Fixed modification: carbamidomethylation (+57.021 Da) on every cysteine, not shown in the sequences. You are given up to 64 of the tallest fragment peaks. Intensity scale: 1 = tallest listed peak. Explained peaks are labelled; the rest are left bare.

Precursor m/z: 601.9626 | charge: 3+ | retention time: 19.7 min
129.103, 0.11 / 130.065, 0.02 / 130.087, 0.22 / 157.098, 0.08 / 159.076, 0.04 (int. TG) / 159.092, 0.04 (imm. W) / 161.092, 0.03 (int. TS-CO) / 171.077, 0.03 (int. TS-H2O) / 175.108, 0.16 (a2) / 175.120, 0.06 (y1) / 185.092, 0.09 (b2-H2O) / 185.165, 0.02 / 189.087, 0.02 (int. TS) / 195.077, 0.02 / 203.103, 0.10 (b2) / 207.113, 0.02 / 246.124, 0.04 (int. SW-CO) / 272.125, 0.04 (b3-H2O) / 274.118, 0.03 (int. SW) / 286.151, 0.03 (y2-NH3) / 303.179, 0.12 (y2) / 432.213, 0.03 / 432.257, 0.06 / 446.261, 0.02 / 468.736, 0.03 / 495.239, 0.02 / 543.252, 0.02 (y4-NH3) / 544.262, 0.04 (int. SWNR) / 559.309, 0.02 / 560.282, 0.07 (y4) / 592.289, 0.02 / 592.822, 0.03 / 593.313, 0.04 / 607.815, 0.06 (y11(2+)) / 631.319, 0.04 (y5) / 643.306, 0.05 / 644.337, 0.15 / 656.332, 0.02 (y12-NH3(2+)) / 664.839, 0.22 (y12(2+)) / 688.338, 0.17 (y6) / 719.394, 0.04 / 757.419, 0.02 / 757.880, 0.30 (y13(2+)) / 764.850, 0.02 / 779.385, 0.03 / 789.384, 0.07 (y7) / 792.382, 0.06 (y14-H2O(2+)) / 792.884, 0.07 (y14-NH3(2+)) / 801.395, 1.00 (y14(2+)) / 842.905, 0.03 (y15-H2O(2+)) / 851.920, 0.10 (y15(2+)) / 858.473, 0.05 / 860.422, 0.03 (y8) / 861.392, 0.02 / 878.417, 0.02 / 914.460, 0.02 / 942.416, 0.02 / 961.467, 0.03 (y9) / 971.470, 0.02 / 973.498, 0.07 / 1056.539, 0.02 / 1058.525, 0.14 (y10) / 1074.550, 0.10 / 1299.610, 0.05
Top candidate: TTSWNRPTATGAQEQR, probability 99%
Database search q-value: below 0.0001; Protein match: E3 ubiquitin-protein ligase (FUG_LOCUS35017, A0A2H3G0P2); Taxon: Gibberella zeae

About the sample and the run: Derived from Fusarium graminearum. Sample details: extract: stress granule-enriched fraction. Proteolytic enzyme: trypsin. Mass spectrometer: Q Exactive.